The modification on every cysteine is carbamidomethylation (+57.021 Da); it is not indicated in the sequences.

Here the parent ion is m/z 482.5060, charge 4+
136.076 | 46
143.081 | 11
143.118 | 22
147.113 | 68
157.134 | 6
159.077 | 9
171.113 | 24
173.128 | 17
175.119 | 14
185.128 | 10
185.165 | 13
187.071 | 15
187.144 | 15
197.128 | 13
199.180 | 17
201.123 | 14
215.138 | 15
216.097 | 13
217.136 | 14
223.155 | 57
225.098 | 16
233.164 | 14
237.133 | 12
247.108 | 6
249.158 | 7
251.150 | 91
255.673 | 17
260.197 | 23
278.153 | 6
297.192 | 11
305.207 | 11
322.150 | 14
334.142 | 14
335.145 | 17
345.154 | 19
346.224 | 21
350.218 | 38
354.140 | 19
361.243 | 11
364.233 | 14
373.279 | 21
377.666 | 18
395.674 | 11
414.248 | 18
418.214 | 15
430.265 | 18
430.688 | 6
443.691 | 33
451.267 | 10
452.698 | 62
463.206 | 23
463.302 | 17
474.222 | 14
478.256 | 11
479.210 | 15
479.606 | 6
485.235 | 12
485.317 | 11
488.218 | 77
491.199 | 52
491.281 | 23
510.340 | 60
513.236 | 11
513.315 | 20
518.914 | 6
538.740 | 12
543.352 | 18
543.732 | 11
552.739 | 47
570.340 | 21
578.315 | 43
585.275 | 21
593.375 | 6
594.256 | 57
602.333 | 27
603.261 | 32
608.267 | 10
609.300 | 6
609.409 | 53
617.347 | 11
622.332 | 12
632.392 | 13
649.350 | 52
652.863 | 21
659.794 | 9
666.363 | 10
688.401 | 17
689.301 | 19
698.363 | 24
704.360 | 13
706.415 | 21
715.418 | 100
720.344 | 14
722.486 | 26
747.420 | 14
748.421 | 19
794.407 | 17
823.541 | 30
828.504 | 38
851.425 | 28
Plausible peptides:
1. HSEHPTTNAETLVHLLK, confident, 99%
Formula: C84H135N25O27; Bond coverage: 14 of 16; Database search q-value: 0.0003; Protein: Amino acid transporter transmembrane domain-containing protein (PSYICH_LOCUS2572, A0A9P0G3U7); Precursor neutral mass: 1925.995 Da; Residues whose order the peaks leave open: H1-S2, P5-T6
Assigned peaks: 147.113 -> y1; 187.144 -> y3^2+; 225.098 -> b2; 255.673 -> y4^2+; 260.197 -> y2; 305.207 -> y5^2+; 345.154 -> b6^2+; 350.218 -> int. LVH; 354.140 -> b3; 373.279 -> y3; 395.674 -> b7^2+; 443.691 -> b8-H2O^2+; 451.267 -> int. TLVH; 452.698 -> b8^2+; 463.206 -> a4; 463.302 -> int. LVHL; 479.210 -> b9-H2O^2+; 479.606 -> y13^3+; 485.235 -> int. PTTNA; 488.218 -> b9^2+; 491.199 -> b4; 510.340 -> y4; 518.914 -> b14^3+; 543.732 -> b10-H2O^2+; 552.739 -> b10^2+; 594.256 -> b11-H2O^2+; 603.261 -> b11^2+; 609.409 -> y5; 689.301 -> b6; 722.486 -> y6; 823.541 -> y7
Further peaks fit a co-eluting peptide: HLLGPLGMK (2+), giving 251.150 -> b2; 278.153 -> y2; 364.233 -> b3; 602.333 -> y6; 715.418 -> y7; 828.504 -> y8

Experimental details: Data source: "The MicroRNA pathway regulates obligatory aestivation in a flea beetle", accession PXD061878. Sample species: Psylliodes chrysocephalus. The proteins underwent trypsin digestion. Note that the data were acquired on Q Exactive with HCD fragmentation.